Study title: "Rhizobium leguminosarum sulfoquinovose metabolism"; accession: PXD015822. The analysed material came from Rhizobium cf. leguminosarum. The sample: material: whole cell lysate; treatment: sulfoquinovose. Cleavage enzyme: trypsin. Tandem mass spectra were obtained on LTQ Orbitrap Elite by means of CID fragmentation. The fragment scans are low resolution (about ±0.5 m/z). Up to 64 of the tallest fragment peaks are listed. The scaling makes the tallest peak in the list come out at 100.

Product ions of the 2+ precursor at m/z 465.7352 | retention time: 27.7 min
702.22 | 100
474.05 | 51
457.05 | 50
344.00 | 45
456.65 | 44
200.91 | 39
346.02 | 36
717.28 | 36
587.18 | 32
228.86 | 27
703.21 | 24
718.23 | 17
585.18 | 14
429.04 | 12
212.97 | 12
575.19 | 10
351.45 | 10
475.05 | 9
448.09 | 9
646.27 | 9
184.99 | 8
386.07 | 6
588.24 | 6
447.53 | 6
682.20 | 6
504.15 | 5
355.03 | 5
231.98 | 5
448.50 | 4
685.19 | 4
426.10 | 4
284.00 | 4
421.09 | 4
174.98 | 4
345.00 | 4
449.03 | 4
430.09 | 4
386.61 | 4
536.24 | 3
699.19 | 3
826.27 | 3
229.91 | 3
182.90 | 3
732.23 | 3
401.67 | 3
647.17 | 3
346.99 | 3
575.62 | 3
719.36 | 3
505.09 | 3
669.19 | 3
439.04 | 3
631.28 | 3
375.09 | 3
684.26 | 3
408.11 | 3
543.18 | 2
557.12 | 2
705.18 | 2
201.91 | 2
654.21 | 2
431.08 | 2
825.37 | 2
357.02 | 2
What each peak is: 702.22 = y6, 474.05 = y4, 344.00 = b3, 456.65 = precursor-H2O^2+, 200.91 = a2, 346.02 = y3, 587.18 = y5, 228.86 = b2, 703.21 = y6 isotope, 585.18 = b5, 351.45 = y6^2+, 475.05 = y4 isotope, 588.24 = y5 isotope, 682.20 = b6-NH3, 231.98 = y2, 685.19 = y6-NH3, 174.98 = y1, 699.19 = b6, 439.04 = b4-H2O, 684.26 = y6-H2O, 557.12 = a5
Hits:
1) DLDLQNGR | 99%
Mods: none | Chemical formula: C37H63N13O15 | Calculated monoisotopic mass: 929.4567 Da | Mass error: -0.9 ppm | Cleavages seen: 6 of 7 | Neutral mass: 929.456 Da | Residues whose order the peaks leave open: D1-L2